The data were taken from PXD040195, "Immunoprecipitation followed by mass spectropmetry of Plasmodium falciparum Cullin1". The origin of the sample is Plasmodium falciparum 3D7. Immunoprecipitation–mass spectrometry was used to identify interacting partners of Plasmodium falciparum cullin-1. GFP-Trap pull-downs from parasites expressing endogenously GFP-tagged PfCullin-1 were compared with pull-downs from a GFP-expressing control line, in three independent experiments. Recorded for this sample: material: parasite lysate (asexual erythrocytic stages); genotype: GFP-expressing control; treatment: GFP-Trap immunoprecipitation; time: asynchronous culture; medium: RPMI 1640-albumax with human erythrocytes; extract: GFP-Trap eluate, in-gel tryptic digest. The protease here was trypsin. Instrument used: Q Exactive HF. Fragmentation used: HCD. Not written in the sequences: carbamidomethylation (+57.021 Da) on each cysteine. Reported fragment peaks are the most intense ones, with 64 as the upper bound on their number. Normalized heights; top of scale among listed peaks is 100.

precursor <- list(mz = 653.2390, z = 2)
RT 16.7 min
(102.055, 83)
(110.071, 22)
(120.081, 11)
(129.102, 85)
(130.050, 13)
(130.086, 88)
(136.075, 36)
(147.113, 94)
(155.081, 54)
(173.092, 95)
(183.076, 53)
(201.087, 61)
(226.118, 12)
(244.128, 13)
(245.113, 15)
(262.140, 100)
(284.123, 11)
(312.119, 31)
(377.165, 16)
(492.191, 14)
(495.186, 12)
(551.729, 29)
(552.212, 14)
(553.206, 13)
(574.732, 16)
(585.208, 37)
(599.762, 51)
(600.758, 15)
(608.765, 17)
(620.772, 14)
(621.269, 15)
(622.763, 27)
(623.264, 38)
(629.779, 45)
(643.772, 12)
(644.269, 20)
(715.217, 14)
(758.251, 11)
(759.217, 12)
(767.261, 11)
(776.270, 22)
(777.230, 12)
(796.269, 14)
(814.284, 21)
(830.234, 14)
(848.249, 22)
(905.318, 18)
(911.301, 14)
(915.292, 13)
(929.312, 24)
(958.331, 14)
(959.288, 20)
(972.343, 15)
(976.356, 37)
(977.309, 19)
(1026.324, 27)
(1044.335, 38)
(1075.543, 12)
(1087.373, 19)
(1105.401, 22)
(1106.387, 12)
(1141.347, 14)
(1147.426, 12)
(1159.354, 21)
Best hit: unassigned
Neutral mass: 1304.463 Da